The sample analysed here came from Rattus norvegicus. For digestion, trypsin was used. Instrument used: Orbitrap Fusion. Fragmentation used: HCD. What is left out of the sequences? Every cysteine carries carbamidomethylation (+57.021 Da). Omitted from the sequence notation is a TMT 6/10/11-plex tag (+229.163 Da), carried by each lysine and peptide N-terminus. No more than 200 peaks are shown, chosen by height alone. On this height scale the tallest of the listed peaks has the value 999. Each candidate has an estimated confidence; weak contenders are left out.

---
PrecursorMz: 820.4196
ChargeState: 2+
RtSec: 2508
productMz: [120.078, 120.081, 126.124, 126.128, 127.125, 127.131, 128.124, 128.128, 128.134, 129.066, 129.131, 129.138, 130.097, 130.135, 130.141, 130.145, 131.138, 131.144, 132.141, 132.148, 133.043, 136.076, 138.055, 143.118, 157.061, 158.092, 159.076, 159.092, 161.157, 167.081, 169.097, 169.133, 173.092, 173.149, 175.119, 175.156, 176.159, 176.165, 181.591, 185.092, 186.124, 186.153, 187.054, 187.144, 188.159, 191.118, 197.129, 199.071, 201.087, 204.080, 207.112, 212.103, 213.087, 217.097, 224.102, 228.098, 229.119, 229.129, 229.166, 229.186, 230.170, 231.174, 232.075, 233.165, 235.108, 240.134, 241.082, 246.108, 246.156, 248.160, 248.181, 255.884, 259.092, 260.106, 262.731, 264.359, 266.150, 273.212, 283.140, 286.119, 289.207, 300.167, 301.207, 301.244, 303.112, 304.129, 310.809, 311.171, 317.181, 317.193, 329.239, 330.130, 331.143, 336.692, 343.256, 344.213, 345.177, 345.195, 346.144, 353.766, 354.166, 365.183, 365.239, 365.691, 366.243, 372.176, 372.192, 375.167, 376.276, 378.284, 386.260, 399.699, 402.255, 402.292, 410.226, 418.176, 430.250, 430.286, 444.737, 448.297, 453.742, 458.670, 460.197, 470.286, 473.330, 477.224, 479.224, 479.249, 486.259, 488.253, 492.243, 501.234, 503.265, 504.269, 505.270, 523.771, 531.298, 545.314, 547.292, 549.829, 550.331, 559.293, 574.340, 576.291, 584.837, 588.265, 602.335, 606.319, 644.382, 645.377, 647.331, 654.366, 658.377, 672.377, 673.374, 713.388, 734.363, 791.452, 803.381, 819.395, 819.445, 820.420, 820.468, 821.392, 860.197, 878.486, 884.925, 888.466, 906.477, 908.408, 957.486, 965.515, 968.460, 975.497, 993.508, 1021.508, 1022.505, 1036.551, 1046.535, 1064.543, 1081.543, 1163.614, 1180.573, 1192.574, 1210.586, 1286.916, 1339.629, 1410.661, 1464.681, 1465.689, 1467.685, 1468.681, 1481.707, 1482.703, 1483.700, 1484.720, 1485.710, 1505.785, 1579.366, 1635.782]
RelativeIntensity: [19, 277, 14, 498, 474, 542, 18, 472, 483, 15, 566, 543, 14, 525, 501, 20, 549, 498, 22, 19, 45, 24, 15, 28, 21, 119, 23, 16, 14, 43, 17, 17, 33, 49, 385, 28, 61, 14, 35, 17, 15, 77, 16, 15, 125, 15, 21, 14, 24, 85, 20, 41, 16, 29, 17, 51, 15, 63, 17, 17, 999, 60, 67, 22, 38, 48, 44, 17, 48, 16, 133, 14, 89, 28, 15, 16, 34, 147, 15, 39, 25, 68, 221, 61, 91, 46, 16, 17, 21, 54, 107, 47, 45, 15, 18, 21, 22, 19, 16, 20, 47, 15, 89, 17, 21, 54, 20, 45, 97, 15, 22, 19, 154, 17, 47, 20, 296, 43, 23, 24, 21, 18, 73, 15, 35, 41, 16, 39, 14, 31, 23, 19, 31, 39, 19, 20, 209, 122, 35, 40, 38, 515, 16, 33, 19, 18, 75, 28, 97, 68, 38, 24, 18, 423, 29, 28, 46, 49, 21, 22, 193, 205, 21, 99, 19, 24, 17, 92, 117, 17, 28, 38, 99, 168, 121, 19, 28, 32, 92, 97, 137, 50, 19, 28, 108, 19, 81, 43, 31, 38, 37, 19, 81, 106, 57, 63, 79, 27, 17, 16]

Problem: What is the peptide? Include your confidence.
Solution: AEELFSSAVCAAR (0.99)

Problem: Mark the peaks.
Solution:
175.12: y1
246.16: y2
317.19: y3
477.22: y4
576.29: y5
647.33: y6
734.36: y7
968.46: y9
1081.54: y10
1210.59: y11
1339.63: y12
301.21: b1
430.25: b2
559.29: b3
672.38: b4
906.48: b6
993.51: b7
1064.54: b8
1163.61: b9
158.09: y1-17
229.13: y2-17
300.17: y3-17
460.20: y4-17
803.38: y8-18
1192.57: y11-18
654.37: b4-18
888.47: b6-18
975.50: b7-18
1046.54: b8-18
273.21: a1
402.26: a2
531.30: a3
644.38: a4
878.49: a6
965.52: a7
1036.55: a8
820.42: p(2+)
159.08: int. SA
204.08: int. CA-28
207.11: int. FS-28
217.10: int. FS-18
228.10: int. SSA-18
232.08: int. CA
235.11: int. FS
241.08: int. EE-18
246.11: int. SSA
259.09: int. EE
260.11: int. VC
303.11: int. CAA
331.14: int. AVC
345.18: int. SSAV
354.17: int. EEL-18
372.18: int. EEL
418.18: int. SAVC
120.08: F immonium
133.04: C(cam) immonium
230.17: tag ion
126.12: tag reporter
126.13: tag reporter
127.13: tag reporter
127.13: tag reporter
128.12: tag reporter
128.13: tag reporter
128.13: tag reporter
129.13: tag reporter
129.14: tag reporter
130.14: tag reporter
130.14: tag reporter
130.15: tag reporter
131.14: tag reporter
131.14: tag reporter
132.14: tag reporter+i
132.15: tag reporter+i
231.17: tag ion+i

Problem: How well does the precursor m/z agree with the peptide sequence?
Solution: The calculated m/z comes out at 820.4192, for an error of +0.5 ppm.

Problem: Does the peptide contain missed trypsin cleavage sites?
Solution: It has none.

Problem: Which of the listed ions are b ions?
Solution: b1, b2, b3, b4, b6, b7, b8 and b9.

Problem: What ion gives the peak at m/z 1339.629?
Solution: That's y12 at m/z 1339.629, in other words the last 12 residues (EELFSSAVCAAR), charge 1+.